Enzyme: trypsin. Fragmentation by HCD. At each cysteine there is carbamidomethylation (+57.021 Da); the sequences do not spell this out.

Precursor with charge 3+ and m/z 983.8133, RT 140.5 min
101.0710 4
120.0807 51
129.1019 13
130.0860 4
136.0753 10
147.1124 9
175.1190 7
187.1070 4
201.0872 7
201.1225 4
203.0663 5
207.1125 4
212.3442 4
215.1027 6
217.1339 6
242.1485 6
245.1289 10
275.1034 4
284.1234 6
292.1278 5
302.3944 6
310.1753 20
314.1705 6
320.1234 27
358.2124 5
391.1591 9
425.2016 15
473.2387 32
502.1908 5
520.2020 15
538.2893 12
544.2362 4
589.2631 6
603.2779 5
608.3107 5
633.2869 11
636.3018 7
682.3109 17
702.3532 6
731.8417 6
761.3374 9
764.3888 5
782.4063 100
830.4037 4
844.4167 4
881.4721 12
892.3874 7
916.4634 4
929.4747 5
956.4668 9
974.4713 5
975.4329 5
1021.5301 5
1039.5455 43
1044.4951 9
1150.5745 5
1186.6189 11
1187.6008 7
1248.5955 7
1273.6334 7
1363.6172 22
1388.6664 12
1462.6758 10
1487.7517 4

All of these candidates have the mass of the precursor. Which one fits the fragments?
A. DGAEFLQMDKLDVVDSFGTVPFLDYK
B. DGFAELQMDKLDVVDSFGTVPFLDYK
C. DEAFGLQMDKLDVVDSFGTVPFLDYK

B - DGFAELQMDKLDVVDSFGTVPFLDYK.

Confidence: 0.99
Peak identities: 101.0710 imm(Q); 120.0807 imm(F); 129.1019 y1-H2O; 130.0860 y1-NH3; 136.0753 imm(Y); 147.1124 y1; 187.1070 int. DV-CO; 201.0872 int. AE; 201.1225 int. TV; 203.0663 int. DS; 215.1027 int. DV; 217.1339 int. PF-CO; 242.1485 int. LQ; 245.1289 int. PF; 292.1278 a3; 310.1753 y2; 314.1705 int. AEL; 320.1234 b3; 358.2124 int. PFL; 391.1591 b4; 425.2016 y3; 473.2387 int. PFLD; 502.1908 b5-H2O; 520.2020 b5; 538.2893 y4; 633.2869 b6; 636.3018 int. PFLDY; 682.3109 b12^2; 731.8417 b13^2; 761.3374 b7; 764.3888 y6-H2O; 782.4063 y6; 881.4721 y7; 892.3874 b8; 975.4329 b18-H2O^2; 1021.5301 y9-H2O; 1039.5455 y9; 1150.5745 y20-NH3^2; 1186.6189 y10; 1248.5955 b11; 1273.6334 y11; 1363.6172 b12; 1388.6664 y12; 1462.6758 b13; 1487.7517 y13